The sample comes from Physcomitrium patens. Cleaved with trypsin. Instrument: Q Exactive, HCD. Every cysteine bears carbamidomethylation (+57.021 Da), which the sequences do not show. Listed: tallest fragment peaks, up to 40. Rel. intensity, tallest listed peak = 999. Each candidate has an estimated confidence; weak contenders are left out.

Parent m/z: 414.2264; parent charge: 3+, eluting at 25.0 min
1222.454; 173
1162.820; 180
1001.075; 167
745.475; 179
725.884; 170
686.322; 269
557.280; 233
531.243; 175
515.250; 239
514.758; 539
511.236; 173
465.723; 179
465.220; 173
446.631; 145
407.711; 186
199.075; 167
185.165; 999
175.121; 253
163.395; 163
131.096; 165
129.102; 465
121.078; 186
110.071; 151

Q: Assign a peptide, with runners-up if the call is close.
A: VIVDKETGHSR
Confidence: confident, 99%

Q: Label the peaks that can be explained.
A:
- 175.121: y1 +R
- 557.280: y5
- 686.322: y6 +E
- 407.711: y7++ +K
- 465.220: y8++ +D
- 514.758: y9++ +V
- 185.165: a2
- 110.071: imm. H
- 465.723: y8++ M+1